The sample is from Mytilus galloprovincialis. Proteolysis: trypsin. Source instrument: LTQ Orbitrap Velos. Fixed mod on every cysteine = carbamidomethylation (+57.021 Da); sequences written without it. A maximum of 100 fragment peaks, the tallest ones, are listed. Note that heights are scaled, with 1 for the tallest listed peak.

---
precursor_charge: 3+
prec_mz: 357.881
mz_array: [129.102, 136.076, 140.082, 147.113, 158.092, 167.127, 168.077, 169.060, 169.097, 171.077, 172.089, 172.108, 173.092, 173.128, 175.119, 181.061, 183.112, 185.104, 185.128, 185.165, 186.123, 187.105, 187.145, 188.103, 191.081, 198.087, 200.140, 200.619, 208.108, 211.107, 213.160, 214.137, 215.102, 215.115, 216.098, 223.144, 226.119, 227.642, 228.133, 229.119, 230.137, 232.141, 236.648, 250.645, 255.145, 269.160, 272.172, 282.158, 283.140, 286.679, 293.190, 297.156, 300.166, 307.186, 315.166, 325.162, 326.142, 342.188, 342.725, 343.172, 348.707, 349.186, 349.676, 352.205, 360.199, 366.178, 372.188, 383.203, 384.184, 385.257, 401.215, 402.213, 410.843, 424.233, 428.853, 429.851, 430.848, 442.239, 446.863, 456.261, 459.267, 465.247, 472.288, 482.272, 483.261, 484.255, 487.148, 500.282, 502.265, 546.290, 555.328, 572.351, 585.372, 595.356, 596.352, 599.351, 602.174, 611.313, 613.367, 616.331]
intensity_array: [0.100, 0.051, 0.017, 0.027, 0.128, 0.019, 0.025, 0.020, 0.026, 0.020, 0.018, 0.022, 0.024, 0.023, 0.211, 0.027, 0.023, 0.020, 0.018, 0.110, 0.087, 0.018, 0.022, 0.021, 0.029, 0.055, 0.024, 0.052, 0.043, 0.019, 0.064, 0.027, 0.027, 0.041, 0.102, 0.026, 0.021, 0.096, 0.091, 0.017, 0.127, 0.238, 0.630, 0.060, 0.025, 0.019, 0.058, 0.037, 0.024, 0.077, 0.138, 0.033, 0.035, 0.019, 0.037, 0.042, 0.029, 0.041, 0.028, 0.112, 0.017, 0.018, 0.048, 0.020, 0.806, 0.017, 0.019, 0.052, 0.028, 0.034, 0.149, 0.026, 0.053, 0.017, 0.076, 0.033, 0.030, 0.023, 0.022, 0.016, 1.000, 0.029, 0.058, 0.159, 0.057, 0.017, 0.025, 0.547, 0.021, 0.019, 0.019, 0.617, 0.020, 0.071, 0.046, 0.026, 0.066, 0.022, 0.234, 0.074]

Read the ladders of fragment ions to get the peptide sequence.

The precursor's neutral mass is 1070.621 Da, given m/z 357.881 and charge 3+.

y series (read from the C-terminus; start 19.018, water plus a proton):
y1 175.119: +156.101 = R
y2 232.141: +57.022 = G
y3 360.199: +128.058 = Q
y4 459.267: +99.068 = V
y5 572.351: +113.084 = L/I
Delta mass, final y ion to intact peptide (MH+): 499.28 = an open gap

b series from the N-terminal end, starting value H+ (1.007):
b2 186.123: +185.116 = a gap that may be G + K (this step gives no order)
b3 300.166: +114.043 = N
b4 401.215: +101.049 = T
b5 500.282: +99.067 = V
b6 613.367: +113.085 = L/I

These steps get as far as <185.116>NTVLVQGR, leaving the gaps open. Each L may be isoleucine.

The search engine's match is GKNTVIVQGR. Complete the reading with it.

185.116: GK, 185.116 by calculation
Its calculated mass is 1070.620 Da, and the precursor gives 1070.621.

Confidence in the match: 99%
Fragment ions: y1-NH3 = 158.092, b2-NH3 = 169.097, y3-NH3²⁺ = 172.089, y1 = 175.119, internal VI-CO = 185.165, b2 = 186.123, internal NT-CO = 188.103, internal NT-H2O = 198.087, internal VQ-CO = 200.140, internal VI = 213.160, y2-NH3 = 215.115, internal NT = 216.098, internal VQ = 228.133, y4²⁺ = 230.137, y2 = 232.141, b5²⁺ = 250.645, a3 = 272.172, b3-H2O = 282.158, b3-NH3 = 283.140, y5²⁺ = 286.679, internal NTV-H2O = 297.156, b3 = 300.166, b6²⁺ = 307.186, internal NTV = 315.166, y3-H2O = 342.188, y3-NH3 = 343.172, parent-NH3³⁺ = 352.205, y3 = 360.199, b4-H2O = 383.203, b4-NH3 = 384.184, b4 = 401.215, y4-NH3 = 442.239, y4 = 459.267, a5 = 472.288, b5-H2O = 482.272, b5-NH3 = 483.261, b5 = 500.282, y5-NH3 = 555.328, y5 = 572.351, a6 = 585.372, b6-H2O = 595.356, b6 = 613.367